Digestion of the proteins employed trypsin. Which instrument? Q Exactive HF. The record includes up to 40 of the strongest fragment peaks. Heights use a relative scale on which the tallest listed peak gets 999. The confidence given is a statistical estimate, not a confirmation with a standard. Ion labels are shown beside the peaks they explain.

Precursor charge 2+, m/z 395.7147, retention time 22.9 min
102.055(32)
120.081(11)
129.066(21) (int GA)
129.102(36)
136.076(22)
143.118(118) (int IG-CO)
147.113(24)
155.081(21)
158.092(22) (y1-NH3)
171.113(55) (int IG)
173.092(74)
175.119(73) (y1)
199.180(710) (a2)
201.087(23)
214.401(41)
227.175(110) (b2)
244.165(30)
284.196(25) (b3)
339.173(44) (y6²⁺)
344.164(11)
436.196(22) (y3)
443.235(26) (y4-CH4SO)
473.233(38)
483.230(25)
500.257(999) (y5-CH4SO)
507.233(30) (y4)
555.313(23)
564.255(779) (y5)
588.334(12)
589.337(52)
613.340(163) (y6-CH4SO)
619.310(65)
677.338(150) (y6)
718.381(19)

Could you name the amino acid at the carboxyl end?
The residue is arginine (R).

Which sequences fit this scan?
IIGANM(+15.99)R
Confidence in the match: high

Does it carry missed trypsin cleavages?
There are none.

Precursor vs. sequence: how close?
Since the calculated m/z is 395.7156, the error works out to -2.4 ppm.